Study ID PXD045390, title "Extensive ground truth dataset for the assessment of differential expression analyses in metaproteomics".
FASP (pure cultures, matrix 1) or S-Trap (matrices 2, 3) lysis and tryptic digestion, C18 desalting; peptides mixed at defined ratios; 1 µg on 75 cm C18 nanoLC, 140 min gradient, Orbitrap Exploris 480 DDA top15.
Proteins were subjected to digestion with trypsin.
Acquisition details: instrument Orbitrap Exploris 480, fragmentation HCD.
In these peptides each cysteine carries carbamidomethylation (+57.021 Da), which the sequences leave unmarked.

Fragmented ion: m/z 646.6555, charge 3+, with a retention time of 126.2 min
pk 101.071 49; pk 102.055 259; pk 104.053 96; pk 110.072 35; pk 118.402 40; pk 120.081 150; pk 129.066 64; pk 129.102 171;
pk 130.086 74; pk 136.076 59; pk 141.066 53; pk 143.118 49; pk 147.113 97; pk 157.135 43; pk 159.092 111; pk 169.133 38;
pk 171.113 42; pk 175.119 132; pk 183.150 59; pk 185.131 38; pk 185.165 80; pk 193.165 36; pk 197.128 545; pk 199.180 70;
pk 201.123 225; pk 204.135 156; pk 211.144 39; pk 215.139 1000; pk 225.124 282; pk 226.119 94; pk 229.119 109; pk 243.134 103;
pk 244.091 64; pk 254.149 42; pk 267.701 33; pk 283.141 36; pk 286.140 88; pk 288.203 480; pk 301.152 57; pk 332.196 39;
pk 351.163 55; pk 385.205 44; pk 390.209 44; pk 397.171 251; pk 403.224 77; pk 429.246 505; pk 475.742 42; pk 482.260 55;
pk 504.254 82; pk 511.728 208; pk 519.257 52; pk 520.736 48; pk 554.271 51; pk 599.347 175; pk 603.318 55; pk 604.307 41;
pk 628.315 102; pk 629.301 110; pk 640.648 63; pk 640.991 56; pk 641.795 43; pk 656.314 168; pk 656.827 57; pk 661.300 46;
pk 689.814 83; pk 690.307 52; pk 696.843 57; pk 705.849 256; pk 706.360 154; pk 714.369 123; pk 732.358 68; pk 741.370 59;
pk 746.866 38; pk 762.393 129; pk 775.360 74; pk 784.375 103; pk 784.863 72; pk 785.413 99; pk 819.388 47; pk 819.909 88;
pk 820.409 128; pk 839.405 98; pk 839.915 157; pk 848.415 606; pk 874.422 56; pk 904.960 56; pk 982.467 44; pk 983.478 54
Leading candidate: ELGDIVLFDIADGIPQGK with a calcium ion in place of two protons (+37.947 Da) (unlocalised) - fairly confident, 90%
Measured neutral mass: 1936.945 Da
Fragment annotation: 215.14 = a2; 848.42 = y16++; 429.25 = y4; 225.12 = b2-H2O; 102.06 = a1; 705.85 = y13++; 397.17 = b4-H2O; 201.12 = DI-CO internal; 599.35 = y6; 129.10 = y1-H2O; 656.31 = y12++; 839.92 = y16-NH3++; 204.14 = y2; 120.08 = imm(F); 762.39 = y14++; 820.41 = y15++ iso1; 714.37 = y7; 229.12 = DI internal; 243.13 = b2; 785.41 = y8; 839.41 = y16-H2O++; 147.11 = y1; 226.12 = PQ internal; 286.14 = LGD internal; 819.91 = y15++; 130.09 = y1-NH3; 244.09 = ADG internal; 640.65 = p-H2O+++; 183.15 = IP-CO internal; 696.84 = y13-H2O++; 640.99 = p-NH3+++; 904.96 = y17++; 101.07 = imm(Q); 143.12 = LG-CO internal; 385.21 = GDIV internal; 157.14 = IA-CO internal; 171.11 = LG internal; 332.20 = y3; 211.14 = IP internal; 185.13 = IA internal; 283.14 = PQG internal